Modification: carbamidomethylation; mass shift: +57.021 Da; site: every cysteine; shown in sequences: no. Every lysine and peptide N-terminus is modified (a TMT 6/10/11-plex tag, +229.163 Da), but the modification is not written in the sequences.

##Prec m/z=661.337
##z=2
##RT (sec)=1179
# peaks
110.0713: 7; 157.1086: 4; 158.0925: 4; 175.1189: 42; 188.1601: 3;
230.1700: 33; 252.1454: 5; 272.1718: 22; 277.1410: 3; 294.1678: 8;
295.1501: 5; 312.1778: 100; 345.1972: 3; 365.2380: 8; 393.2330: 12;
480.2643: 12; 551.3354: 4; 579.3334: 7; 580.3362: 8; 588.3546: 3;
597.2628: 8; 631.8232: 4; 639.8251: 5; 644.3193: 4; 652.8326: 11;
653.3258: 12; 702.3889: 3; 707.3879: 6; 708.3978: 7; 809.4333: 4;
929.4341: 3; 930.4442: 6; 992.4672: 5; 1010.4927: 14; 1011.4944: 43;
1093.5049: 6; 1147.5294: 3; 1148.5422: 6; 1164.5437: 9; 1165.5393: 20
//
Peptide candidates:
  YSVQTSDHR - high
Modifications: only the fixed ones
Formula: C53[13C]4H89N16[15N]O19
Monoisotopic mass: 1320.6625 Da
Bond coverage: 6 of 8
Neutral mass: 1320.659 Da
Fragment matches:
Imm-H 110.0713
y1-H2O 157.1086
y1-NH3 158.0925
y1 175.1189
whole tag 230.1700
y2-H2O 294.1678
y2-NH3 295.1501
y2 312.1778
a1 365.2380
b1 393.2330
b2 480.2643
a3 551.3354
b3 579.3334
b4 707.3879
y8 929.4341
b7 1010.4927

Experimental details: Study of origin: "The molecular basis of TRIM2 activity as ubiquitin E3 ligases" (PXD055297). Species listed for the study: Homo sapiens and Mus musculus. Sample conditions: method: TMT isobaric labelling, high pH reversed-phase fractionation, nanoLC-MS/MS DDA; fraction: fraction 7. Enzymatic digestion was performed using trypsin. Peptides were fragmented with HCD.